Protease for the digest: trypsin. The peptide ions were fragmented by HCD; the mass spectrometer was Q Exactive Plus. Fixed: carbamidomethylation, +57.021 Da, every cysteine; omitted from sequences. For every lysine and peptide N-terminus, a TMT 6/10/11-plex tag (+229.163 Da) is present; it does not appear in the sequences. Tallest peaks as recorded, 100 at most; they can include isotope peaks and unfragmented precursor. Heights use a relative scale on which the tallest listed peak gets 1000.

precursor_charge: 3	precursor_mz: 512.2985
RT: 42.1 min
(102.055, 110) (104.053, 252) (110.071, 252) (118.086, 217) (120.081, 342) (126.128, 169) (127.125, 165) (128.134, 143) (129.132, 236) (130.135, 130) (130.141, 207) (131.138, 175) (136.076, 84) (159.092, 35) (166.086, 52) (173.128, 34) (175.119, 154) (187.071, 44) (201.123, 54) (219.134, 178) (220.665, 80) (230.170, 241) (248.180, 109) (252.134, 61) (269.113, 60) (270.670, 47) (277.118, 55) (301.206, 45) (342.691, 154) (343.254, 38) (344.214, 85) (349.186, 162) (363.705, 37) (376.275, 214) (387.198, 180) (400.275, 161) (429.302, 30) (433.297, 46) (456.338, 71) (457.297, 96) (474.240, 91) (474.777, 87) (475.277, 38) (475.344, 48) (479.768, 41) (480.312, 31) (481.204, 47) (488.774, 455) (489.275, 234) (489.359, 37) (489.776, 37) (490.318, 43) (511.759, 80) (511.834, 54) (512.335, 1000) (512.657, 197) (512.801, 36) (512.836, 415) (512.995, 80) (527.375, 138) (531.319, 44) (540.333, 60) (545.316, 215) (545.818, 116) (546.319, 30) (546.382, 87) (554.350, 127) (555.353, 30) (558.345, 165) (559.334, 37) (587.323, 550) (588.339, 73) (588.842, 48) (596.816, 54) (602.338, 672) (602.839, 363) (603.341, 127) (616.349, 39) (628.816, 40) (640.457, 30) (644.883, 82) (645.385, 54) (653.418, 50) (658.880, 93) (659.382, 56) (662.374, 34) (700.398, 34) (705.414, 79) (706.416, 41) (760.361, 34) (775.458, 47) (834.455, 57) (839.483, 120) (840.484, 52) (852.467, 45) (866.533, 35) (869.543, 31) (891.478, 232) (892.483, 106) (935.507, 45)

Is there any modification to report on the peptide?
No, nothing to report.

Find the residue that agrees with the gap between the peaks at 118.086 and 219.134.
The gap equals 101.048 and corresponds to threonine (T), which has a residue mass of 101.048.

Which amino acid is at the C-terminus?
V, that is, valine.

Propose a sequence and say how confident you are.
1) AVPGVGEHINITV (0.99)

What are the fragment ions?
* 602.34 = b10^2+
* 488.77 = b8^2+
* 602.84 = b10^2+ M+1
* 110.07 = imm H
* 230.17 = whole tag
* 129.13 = reporter
* 489.28 = b8^2+ M+1
* 118.09 = y1
* 545.32 = b9^2+
* 130.14 = reporter
* 219.13 = y2
* 131.14 = reporter
* 126.13 = reporter
* 127.13 = reporter
* 400.28 = b2
* 128.13 = reporter
* 130.14 = reporter
* 603.34 = b10^2+ M+2
* 554.35 = b4
* 839.48 = b7
* 545.82 = b9^2+ M+1
* 102.06 = imm E
* 658.88 = b11^2+
* 659.38 = b11^2+ M+1
* 201.12 = y2-18
* 840.48 = b7 M+1
* 653.42 = b5
* 301.21 = b1
* 479.77 = b8-18^2+
* 489.78 = b8^2+ M+2
* 700.40 = b12-18^2+
* 555.35 = b4 M+1
* 546.32 = b9^2+ M+2

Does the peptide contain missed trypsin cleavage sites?
No missed cleavages.

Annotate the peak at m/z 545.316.
m/z 545.316 is identified as b9^2+, representing the first 9 residues (AVPGVGEHI), charge 2+.